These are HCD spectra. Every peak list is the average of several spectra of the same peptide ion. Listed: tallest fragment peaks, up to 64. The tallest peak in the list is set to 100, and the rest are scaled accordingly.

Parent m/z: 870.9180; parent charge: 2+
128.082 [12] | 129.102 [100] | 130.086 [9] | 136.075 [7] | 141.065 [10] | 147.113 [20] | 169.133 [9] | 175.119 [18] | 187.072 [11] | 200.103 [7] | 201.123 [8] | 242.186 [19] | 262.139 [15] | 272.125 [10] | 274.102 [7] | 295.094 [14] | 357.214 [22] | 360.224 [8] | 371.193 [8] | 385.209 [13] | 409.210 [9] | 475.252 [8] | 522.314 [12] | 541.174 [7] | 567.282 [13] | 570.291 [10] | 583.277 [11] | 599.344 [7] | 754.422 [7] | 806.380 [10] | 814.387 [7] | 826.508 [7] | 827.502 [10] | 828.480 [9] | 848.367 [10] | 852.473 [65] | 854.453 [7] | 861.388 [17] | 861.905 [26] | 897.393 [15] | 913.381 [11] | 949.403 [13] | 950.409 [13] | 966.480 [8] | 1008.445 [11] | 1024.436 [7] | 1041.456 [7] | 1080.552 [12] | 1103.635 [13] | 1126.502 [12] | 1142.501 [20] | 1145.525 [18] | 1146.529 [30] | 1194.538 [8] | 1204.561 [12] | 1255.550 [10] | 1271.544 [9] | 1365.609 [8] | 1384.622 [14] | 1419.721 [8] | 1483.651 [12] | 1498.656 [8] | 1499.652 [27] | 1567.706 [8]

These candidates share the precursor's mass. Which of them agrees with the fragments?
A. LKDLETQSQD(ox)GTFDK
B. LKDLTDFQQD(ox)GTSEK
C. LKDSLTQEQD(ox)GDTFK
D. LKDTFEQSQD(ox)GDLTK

Answer: A, LKDLETQSQD(ox)GTFDK. Totals of matched b and y ions: 14 for A, 7 for B, 7 for C and 7 for D.

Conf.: 99%
What each peak is: 129.102 (y1-H2O), 130.086 (y1-NH3), 147.113 (y1), 242.186 (b2), 262.139 (y2), 357.214 (b3), 409.210 (y3), 567.282 (y5), 599.344 (b5), 814.387 (y14++), 861.905 (prec-H2O++), 913.381 (y8), 1024.436 (y9-NH3), 1041.456 (y9), 1142.501 (y10), 1271.544 (y11), 1384.622 (y12), 1499.652 (y13)